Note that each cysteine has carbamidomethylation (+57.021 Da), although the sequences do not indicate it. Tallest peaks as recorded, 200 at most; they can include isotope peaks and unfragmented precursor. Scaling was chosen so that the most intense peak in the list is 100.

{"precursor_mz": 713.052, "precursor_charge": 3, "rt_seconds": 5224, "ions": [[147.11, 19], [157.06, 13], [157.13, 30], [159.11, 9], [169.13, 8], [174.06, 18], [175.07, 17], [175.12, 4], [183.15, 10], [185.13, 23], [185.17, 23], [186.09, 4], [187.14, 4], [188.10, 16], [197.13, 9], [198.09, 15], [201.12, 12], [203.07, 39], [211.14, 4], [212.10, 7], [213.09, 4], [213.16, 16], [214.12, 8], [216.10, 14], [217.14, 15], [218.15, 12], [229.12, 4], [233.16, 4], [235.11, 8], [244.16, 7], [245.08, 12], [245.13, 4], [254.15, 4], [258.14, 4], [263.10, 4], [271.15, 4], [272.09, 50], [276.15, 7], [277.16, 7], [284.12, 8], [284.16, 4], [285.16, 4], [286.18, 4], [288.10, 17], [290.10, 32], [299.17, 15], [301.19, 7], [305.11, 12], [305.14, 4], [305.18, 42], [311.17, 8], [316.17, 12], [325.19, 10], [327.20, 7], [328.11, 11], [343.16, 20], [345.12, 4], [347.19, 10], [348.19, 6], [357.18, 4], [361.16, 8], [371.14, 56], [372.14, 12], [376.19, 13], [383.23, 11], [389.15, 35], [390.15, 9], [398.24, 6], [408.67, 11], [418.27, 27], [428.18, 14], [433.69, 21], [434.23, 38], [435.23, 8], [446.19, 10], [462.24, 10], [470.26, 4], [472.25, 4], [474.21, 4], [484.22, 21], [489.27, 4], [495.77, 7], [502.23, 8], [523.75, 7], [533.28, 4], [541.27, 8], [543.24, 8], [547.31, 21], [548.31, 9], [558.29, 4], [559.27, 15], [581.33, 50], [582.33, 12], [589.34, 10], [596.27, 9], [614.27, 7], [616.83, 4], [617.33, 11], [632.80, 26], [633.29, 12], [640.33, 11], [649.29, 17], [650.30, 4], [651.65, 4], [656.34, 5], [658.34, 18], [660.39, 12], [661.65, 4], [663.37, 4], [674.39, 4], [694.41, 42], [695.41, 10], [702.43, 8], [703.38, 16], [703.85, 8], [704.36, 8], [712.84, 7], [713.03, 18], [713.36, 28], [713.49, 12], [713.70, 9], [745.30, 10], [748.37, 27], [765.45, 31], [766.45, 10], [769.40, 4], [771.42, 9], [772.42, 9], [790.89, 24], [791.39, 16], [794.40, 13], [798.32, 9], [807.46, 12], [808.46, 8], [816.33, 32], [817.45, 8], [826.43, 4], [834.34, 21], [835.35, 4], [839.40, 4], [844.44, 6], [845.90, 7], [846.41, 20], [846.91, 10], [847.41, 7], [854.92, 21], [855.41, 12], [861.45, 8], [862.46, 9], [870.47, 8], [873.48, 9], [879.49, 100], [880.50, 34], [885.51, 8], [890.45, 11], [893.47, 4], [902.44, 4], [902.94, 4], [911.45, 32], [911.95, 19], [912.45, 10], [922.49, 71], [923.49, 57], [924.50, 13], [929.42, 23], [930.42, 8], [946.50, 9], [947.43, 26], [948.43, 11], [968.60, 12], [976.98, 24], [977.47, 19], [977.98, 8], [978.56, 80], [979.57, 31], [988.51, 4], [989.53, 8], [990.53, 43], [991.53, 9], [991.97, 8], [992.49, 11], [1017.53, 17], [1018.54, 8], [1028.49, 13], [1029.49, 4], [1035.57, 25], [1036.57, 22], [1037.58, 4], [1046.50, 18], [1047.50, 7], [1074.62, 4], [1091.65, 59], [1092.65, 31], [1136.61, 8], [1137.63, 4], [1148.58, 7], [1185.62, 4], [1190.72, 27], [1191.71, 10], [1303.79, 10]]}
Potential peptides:
1. SDSVSDATALVLVNALYLSAK [0.99]
Calculated mass: 2136.1314 Da | Source protein: Serpin domain-containing protein (PSYICH_LOCUS8965, A0A9P0GFL0) | Location: 172-192 | Organism: Psylliodes chrysocephalus | Order not shown by the fragments: S1-D2, V4-A9
Fragment assignments: 147.11 y1; 218.15 y2; 305.18 y3; 418.27 y4; 581.33 y5; 694.41 y6; 765.45 y7; 383.23 y7²⁺; 879.49 y8; 978.56 y9; 1091.65 y10; 1190.72 y11; 203.07 b2; 290.10 b3; 834.34 b9; 947.43 b10; 1046.50 b11; 201.12 y2-NH3; 862.46 y8-NH3; 1074.62 y10-NH3; 272.09 b3-H2O; 745.30 b8-H2O; 816.33 b9-H2O; 929.42 b10-H2O; 1028.49 b11-H2O; 175.07 a2; 285.16 int. VNA; 286.18 int. TAL; 299.17 int. NAL; 327.20 int. LVN; 348.19 int. ALY; 398.24 int. LVNA; 435.23 int. YLSA; 462.24 int. NALY; 582.33 y5+i; 835.35 b9+i; 880.50 y8+i; 930.42 b10-H2O+i; 948.43 b10+i; 979.57 y9+i; 1047.50 b11+i; 1092.65 y10+i

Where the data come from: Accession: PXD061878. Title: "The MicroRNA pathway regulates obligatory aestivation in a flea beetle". Taxonomy: Psylliodes chrysocephalus. Conditions of this sample: material: whole body, adult females (pool of 4). Protease: trypsin. Spectra were acquired by HCD fragmentation; the instrument was Q Exactive.